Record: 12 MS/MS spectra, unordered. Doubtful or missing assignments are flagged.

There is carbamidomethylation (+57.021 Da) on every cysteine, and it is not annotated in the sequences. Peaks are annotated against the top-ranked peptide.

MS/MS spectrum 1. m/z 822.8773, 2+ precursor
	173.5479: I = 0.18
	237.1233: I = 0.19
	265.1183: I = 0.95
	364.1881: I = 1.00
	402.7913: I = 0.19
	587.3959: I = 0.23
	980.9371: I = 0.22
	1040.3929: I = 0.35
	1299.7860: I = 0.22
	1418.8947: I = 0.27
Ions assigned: 265.1183: b2, 364.1881: b3, 237.1233: a2
Possible sequences:
1. TYVIQGSCNVSGM(+15.99)GR, 60%

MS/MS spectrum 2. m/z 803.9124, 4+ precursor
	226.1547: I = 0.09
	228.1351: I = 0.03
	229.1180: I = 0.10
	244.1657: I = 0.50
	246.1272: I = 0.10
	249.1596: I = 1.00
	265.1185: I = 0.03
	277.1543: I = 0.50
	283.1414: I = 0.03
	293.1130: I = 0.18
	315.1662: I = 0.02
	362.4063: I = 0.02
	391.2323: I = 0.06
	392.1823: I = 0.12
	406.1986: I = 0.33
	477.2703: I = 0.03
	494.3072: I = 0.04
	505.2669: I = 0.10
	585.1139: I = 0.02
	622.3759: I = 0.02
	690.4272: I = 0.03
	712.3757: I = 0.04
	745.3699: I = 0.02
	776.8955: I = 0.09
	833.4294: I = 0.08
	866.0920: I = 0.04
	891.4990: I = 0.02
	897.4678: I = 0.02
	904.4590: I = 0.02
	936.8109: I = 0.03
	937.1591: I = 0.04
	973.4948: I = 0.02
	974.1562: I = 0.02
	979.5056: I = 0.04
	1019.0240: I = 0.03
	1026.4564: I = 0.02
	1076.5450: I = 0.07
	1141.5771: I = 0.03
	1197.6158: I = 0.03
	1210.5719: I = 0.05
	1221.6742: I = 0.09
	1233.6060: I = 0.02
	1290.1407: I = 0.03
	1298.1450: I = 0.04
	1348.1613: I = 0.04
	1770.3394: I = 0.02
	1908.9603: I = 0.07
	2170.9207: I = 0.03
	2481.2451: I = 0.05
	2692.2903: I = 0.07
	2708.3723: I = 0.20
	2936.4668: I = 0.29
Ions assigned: 244.1657: y2, 391.2323: y3, 891.4990: y7, 1221.6742: y10, 712.3757: y12^2+, 776.8955: y13^2+, 833.4294: y14^2+, 1908.9603: y16, 1019.0240: y17^2+, 1076.5450: y18^2+, 1197.6158: y20^2+, 2481.2451: y21, 1298.1450: y22^2+, 2708.3723: y23, 2936.4668: y25, 979.5056: y25^3+, 277.1543: b2, 406.1986: b3, 505.2669: b4, 226.1547: y2-H2O, 249.1596: a2, 477.2703: a4, 228.1351: int. LN, 229.1180: int. EV, 265.1185: int. YE-CO, 293.1130: int. YE, 315.1662: int. LNS, 392.1823: int. YEV
Possible sequences:
1. IYEVLNSLEDKGWLESDSSRPQKFFPK, 99%
Elemental formula: C147H222N36O45
Bond coverage: 16 of 26
Protein: Transcription regulator, TrmB (NVIE_007550, A0A060HHE0)
Residues the ladder does not order: I1-Y2, L8-E9, G12-W13, S16-D17, S18-R20, P21-F24, P26-K27

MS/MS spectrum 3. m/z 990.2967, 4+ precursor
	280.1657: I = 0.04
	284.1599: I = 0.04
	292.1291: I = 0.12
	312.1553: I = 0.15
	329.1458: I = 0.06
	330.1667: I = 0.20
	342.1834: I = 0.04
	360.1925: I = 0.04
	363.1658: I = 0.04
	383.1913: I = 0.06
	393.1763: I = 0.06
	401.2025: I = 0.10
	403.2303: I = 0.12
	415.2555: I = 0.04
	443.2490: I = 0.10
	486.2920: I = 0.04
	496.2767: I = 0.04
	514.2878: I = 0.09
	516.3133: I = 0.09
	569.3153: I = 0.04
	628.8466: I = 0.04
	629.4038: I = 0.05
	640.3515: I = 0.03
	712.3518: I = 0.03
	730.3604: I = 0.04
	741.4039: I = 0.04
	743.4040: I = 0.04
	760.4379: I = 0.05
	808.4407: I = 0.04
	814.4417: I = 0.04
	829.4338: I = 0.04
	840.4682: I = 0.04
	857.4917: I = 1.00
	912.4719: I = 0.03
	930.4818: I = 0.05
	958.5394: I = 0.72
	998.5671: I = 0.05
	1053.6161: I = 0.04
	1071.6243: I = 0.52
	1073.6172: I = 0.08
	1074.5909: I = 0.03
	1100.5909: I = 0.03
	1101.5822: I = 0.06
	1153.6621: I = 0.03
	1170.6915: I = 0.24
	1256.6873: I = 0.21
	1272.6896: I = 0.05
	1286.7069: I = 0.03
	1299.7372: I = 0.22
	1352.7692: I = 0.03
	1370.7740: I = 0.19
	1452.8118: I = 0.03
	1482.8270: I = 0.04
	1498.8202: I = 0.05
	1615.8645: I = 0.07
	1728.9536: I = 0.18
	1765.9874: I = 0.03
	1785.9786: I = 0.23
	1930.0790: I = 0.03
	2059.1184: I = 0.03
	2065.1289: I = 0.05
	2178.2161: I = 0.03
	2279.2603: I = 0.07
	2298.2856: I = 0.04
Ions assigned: 403.2303: y4, 516.3133: y5, 629.4038: y6, 760.4379: y7, 857.4917: y8, 958.5394: y9, 1071.6243: y10, 1170.6915: y11, 1299.7372: y12, 1370.7740: y13, 1498.8202: y14, 330.1667: b3, 443.2490: b4, 514.2878: b5, 730.3604: b7, 829.4338: b8, 930.4818: b9, 1100.5909: b11, 1256.6873: b12, 628.8466: b12^2+, 1452.8118: b14, 1615.8645: b15, 808.4407: b15^2+, 1728.9536: b16, 1785.9786: b17, 998.5671: b19^2+, 840.4682: y8-NH3, 1053.6161: y10-H2O, 1153.6621: y11-NH3, 1352.7692: y13-H2O, 741.4039: y14-NH3^2+, 2059.1184: y19-NH3, 312.1553: b3-H2O, 496.2767: b5-H2O, 712.3518: b7-H2O, 912.4719: b9-H2O, 2065.1289: b20-H2O, 2178.2161: b21-H2O, 2279.2603: b22-H2O, 415.2555: a4, 486.2920: a5, 292.1291: int. YQ, 329.1458: int. QAE, 342.1834: int. PML, 360.1925: int. PVY, 363.1658: int. YQA, 393.1763: int. TYQ, 401.2025: int. SELA, 569.3153: int. PMLLN, 640.3515: int. PMLLNA
Possible sequences:
1. LSELASEVTGLRPVYLGPLSLTYQAEVLTPMLLNAAK, 99%
Elemental formula: C180H297N43O54S
Bond coverage: 24 of 36
Protein: Putative NADPH-dependent F420 reductase (NVIE_027500, A0A060HVF9)
Residues the ladder does not order: L1-E3, S6-E7, G10-L11, P13-V14, P18-L19, S20-Y23, N34-K37

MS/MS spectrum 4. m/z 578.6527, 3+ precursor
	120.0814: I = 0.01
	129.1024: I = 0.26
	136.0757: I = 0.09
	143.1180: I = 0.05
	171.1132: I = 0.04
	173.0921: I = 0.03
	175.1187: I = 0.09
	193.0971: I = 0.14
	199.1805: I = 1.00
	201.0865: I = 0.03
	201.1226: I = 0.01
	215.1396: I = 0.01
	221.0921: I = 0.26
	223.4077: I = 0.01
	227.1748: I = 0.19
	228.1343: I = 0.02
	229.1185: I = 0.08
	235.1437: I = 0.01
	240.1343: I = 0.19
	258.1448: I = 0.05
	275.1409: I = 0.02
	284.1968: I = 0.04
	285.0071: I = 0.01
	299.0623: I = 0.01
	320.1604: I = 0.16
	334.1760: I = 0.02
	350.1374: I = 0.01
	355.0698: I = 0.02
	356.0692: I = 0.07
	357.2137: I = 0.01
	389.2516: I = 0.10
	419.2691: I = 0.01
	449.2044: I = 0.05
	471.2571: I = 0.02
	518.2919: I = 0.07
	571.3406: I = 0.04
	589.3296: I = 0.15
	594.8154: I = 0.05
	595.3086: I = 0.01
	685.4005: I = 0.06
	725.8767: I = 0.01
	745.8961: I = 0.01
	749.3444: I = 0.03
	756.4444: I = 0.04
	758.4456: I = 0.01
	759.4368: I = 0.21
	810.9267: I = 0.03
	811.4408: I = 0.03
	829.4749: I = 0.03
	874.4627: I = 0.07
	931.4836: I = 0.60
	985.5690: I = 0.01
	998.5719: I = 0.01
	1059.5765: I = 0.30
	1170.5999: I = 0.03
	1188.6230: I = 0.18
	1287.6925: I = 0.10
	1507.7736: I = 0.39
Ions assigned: 175.1187: y1, 389.2516: y3, 518.2919: y4, 589.3296: y5, 759.4368: y7, 874.4627: y8, 931.4836: y9, 1059.5765: y10, 1188.6230: y11, 594.8154: y11^2+, 1287.6925: y12, 725.8767: y13^2+, 1507.7736: y14, 810.9267: y15^2+, 227.1748: b2, 284.1968: b3, 1170.5999: y11-H2O, 199.1805: a2, 143.1180: int. IG-CO, 171.1132: int. IG, 173.0921: int. AE-CO, 193.0971: int. GY-CO, 201.0865: int. AE, 201.1226: int. VE-CO, 215.1396: int. TL, 221.0921: int. GY, 229.1185: int. VE, 240.1343: int. EK-H2O, 258.1448: int. EK, 320.1604: int. GYV, 334.1760: int. IGY, 357.2137: int. VEK, 449.2044: int. GYVE, 136.0757: imm(Y)
Possible sequences:
1. LIGYVEKGDGLAETLR, 99%
Elemental formula: C77H128N20O25
Bond coverage: 13 of 15
Protein: DNA-directed RNA polymerase subunit beta (rpoB, A0A060HG39)
Residues the ladder does not order: G10-L11, T14-L15

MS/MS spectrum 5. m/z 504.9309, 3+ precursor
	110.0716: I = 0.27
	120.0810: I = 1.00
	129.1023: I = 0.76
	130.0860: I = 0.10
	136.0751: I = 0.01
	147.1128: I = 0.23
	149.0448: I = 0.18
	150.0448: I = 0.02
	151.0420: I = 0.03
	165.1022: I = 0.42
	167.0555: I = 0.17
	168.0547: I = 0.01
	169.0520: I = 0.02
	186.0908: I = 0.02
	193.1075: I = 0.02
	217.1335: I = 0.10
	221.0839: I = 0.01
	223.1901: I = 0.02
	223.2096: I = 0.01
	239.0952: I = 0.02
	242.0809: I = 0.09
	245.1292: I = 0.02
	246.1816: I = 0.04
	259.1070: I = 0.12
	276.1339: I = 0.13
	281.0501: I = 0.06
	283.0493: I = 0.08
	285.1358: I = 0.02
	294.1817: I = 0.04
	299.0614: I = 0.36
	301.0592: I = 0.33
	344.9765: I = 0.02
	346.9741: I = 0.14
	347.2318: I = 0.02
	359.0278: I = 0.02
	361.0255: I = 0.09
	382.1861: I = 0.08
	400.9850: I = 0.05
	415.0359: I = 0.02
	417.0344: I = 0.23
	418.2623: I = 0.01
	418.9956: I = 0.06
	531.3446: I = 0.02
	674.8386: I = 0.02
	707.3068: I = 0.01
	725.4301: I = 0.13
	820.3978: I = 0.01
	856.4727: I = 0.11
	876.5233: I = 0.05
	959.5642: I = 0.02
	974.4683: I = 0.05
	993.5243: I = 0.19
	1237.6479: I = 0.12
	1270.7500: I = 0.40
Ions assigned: 147.1128: y1, 246.1816: y2, 347.2318: y3, 418.2623: y4, 531.3446: y5, 725.4301: y7, 856.4727: y8, 993.5243: y9, 1237.6479: y11, 276.1339: b2, 129.1023: y1-H2O, 130.0860: y1-NH3, 259.1070: b2-NH3, 674.8386: b12-H2O^2+, 382.1861: int. PFH, 707.3068: int. PFHMGH, 110.0716: imm(H), 120.0810: imm(F)
Possible sequences:
1. FQPFHMGHLATVK, 99%
Elemental formula: C71H105N19O16S
Bond coverage: 9 of 12
Protein: Nicotinamide-nucleotide adenylyltransferase (NVIE_013200, A0A060HJV3)
Residues the ladder does not order: F1-Q2, P3-F4, G7-H8

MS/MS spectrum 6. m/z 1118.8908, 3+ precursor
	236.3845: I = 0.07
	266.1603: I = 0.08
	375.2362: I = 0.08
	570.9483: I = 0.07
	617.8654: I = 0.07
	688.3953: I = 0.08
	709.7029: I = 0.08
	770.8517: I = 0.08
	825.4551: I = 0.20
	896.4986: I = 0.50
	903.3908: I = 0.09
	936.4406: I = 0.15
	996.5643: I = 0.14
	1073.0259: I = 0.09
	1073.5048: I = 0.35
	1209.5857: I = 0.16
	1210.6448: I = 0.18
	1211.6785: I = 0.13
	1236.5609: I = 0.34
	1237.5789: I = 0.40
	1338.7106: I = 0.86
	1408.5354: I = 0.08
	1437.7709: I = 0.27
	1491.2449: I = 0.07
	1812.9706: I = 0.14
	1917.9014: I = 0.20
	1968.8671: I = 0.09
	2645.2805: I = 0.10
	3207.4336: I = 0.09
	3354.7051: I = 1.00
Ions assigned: 375.2362: y3, 688.3953: y6, 825.4551: y7, 896.4986: y8, 1210.6448: y11, 1338.7106: y12, 1437.7709: y13, 936.4406: b7, 1073.5048: b8, 1236.5609: b9, 1917.9014: b15, 1073.0259: b17^2+
Possible sequences:
1. MREWYGLHYPELDNLVQSQVAHAEIISR, 90%
Elemental formula: C150H228N42O44S
Bond coverage: 10 of 27
Protein: Putative pre-mRNA processing ribonucleoprotein, snoRNA-binding domain (NVIE_017460, A0A060HHE1)
Residues the ladder does not order: M1-L7, P10-L15, S18-V20, A23-I25, I26-R28

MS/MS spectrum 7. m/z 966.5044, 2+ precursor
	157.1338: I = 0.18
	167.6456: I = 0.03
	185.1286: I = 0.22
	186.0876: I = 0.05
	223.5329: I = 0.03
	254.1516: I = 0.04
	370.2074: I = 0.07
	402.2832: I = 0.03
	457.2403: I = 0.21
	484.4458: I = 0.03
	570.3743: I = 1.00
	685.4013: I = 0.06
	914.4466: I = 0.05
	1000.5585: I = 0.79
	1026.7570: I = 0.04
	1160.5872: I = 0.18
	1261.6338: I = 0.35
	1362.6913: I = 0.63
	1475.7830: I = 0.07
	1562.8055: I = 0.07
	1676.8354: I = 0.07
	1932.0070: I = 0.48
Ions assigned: 402.2832: y3, 570.3743: y5, 685.4013: y6, 1000.5585: y9, 1160.5872: y10, 1261.6338: y11, 1362.6913: y12, 1475.7830: y13, 1562.8055: y14, 1676.8354: y15, 185.1286: b2, 370.2074: b4, 457.2403: b5, 914.4466: b9-H2O, 157.1338: a2, 1932.0070: prec, 186.0876: int. AN
Possible sequences:
1. AIANSITTCPAFDPARVK, 99%
Elemental formula: C84H138N24O26S
Bond coverage: 11 of 17
Protein: 2-oxoacid oxidoreductase (ferredoxin) (NVIE_029480, A0A060HUY1)
Residues the ladder does not order: A1-I2, P10-F12, P14-A15, R16-K18

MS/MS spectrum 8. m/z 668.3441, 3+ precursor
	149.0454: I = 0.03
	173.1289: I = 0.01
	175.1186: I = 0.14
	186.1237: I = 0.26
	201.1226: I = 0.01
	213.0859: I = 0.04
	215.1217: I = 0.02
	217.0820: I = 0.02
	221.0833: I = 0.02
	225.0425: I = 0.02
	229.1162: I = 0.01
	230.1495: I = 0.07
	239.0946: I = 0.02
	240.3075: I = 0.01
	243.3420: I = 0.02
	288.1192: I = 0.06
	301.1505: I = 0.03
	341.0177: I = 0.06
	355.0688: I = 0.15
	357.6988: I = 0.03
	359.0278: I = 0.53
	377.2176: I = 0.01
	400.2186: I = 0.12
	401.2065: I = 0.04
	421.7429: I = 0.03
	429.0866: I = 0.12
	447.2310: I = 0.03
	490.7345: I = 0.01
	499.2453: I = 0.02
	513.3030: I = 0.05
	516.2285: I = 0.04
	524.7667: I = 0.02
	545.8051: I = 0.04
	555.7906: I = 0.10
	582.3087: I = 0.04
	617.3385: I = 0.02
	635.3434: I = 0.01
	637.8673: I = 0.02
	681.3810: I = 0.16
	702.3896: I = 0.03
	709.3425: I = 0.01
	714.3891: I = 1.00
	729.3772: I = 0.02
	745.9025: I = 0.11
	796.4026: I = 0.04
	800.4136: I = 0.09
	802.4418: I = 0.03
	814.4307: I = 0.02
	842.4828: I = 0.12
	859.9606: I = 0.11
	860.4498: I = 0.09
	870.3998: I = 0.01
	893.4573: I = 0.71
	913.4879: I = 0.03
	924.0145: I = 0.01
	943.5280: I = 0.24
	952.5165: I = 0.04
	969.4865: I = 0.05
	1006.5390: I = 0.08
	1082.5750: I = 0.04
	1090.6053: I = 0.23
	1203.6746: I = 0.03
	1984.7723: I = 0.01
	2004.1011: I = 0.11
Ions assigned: 175.1186: y1, 582.3087: y4, 681.3810: y5, 796.4026: y6, 893.4573: y7, 447.2310: y7^2+, 1006.5390: y8, 499.2453: b9^2+, 555.7906: b10^2+, 709.3425: b6-H2O, 490.7345: b9-NH3^2+
Possible sequences:
1. KMSDKHGNVLPDVYLMR, 90%
Elemental formula: C87H143N25O25S2
Bond coverage: 6 of 16
Protein: Putative GTP binding protein (NVIE_006170, A0A060HHK9)
Residues the ladder does not order: K1-V9, Y14-M16

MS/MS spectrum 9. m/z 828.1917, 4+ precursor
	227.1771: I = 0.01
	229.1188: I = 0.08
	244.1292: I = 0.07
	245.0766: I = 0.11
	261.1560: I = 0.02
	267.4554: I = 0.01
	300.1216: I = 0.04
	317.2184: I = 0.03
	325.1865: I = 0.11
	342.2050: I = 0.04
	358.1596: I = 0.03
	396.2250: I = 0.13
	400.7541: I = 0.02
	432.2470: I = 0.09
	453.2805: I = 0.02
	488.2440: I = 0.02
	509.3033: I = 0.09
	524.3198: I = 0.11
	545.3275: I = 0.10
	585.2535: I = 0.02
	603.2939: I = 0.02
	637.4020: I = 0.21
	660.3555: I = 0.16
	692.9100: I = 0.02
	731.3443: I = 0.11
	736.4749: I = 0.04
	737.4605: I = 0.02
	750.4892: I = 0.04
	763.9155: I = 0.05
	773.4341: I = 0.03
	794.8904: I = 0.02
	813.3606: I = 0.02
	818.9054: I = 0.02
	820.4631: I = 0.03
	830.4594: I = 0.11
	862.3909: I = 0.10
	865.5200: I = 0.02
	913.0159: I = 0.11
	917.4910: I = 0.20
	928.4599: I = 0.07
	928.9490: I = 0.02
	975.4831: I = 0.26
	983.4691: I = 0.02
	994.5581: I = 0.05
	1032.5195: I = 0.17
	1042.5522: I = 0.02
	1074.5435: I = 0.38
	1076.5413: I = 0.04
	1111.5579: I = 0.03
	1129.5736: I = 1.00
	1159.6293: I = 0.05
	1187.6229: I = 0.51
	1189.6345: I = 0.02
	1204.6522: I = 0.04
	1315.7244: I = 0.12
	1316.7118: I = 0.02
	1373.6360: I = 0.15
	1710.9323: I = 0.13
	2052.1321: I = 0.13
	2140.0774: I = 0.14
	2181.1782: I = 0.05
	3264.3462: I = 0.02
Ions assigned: 317.2184: y3, 432.2470: y4, 545.3275: y5, 660.3555: y6, 773.4341: y7, 830.4594: y8, 917.4910: y9, 1032.5195: y10, 1129.5736: y11, 1373.6360: y13, 603.2939: b5, 731.3443: b6, 862.3909: b7, 975.4831: b8, 488.2440: b8^2+, 1074.5435: b9, 1187.6229: b10, 1315.7244: b11, 763.9155: b13^2+, 820.4631: b14^2+, 1710.9323: b15, 2052.1321: b18, 2181.1782: b19, 1111.5579: y11-H2O, 1159.6293: y22-NH3^2+, 1316.7118: b24-H2O^2+, 227.1771: int. IL, 229.1188: int. EV, 245.0766: int. DE, 300.1216: int. PDS, 325.1865: int. PNI, 342.2050: int. ILD, 358.1596: int. LDE, 396.2250: int. PNIA, 453.2805: int. LKPN, 585.2535: int. PDSGLD
Possible sequences:
1. RSEVMQMLVLKPNIAILDEPDSGLDIDAVK, 99%
Elemental formula: C144H245N37O47S2
Bond coverage: 21 of 29
Protein: Putative FeS assembly ATPase SufC (sufC, A0A060HL39)
Residues the ladder does not order: R1-M5, P12-N13, A28-K30

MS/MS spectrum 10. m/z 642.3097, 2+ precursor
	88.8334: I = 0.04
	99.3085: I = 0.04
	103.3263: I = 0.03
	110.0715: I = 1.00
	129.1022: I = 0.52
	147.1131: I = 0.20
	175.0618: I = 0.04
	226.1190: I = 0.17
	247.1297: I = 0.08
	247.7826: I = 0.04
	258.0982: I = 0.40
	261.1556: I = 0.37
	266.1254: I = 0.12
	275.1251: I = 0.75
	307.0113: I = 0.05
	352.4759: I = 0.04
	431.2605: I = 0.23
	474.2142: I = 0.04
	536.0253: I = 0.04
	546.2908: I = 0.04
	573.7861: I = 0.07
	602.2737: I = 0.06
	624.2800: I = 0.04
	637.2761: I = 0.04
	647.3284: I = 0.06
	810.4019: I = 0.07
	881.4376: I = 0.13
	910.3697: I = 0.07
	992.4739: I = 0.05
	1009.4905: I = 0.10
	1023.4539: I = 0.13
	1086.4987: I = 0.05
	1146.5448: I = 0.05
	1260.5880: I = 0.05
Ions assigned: 147.1131: y1, 261.1556: y2, 431.2605: y4, 546.2908: y5, 647.3284: y6, 810.4019: y7, 881.4376: y8, 1009.4905: y9, 1146.5448: y10, 573.7861: y10^2+, 275.1251: b2, 474.2142: b4, 637.2761: b5, 910.3697: b8, 1023.4539: b9, 129.1022: y1-H2O, 992.4739: y9-NH3, 247.1297: a2, 266.1254: int. HQ, 110.0715: imm(H)
Possible sequences:
1. HHQAYTDGLNK, 99%
Elemental formula: C55H82N18O18
Bond coverage: 10 of 10
Protein: Superoxide dismutase (sodA, A0A060HP82)
Residues the ladder does not order: none

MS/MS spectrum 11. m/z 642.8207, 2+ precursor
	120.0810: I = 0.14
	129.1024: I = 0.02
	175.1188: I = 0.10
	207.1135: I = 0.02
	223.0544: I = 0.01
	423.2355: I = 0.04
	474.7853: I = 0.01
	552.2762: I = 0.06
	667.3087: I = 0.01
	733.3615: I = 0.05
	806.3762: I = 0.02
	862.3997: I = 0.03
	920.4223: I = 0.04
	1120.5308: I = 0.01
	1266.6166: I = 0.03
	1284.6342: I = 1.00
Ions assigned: 175.1188: y1, 423.2355: y3, 552.2762: y4, 667.3087: y5, 733.3615: b6, 862.3997: b7, 806.3762: y6-NH3, 920.4223: y7-NH3, 1120.5308: y9-NH3, 207.1135: a2, 1284.6342: prec, 120.0810: imm(F)
Possible sequences:
1. FSLNRDEFTR, 90%
Elemental formula: C56H85N17O18
Bond coverage: 4 of 9
Protein: Uncharacterized protein (NVIE_029440, A0A060HW07)
Residues the ladder does not order: F1-R5, F8-T9

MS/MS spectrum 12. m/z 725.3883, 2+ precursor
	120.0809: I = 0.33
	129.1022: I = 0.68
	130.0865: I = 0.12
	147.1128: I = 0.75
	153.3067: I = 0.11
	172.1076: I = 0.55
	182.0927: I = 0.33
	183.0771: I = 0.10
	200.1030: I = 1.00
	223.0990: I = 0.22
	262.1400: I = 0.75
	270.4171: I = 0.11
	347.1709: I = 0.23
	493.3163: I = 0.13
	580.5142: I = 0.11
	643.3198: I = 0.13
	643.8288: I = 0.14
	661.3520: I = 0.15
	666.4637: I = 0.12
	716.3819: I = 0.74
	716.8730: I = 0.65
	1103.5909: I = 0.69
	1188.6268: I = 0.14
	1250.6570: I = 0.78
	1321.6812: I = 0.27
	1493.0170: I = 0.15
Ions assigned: 147.1128: y1, 262.1400: y2, 1103.5909: y9, 1250.6570: y10, 1321.6812: y11, 661.3520: y11^2+, 200.1030: b2, 347.1709: b3, 1188.6268: b10, 129.1022: y1-H2O, 130.0865: y1-NH3, 182.0927: b2-H2O, 183.0771: b2-NH3, 643.3198: b11-H2O^2+, 643.8288: b11-NH3^2+, 172.1076: a2, 716.3819: prec-H2O^2+, 716.8730: prec-NH3^2+, 120.0809: imm(F)
Possible sequences:
1. QAFSELDRLKDK, 90%
Elemental formula: C63H104N18O21
Bond coverage: 5 of 11
Residues the ladder does not order: S4-K10

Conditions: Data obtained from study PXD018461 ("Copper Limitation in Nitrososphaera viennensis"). The analysed material came from Nitrososphaera viennensis EN76. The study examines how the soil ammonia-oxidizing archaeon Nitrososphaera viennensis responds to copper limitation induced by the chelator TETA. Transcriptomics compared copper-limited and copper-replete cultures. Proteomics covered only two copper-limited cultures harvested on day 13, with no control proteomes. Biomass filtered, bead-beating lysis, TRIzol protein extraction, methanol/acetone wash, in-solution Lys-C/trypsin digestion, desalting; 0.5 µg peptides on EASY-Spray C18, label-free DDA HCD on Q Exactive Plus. Protein cleavage by trypsin. Which instrument? Q Exactive Plus. The software merged each recognised isotope cluster into one peak at charge 1.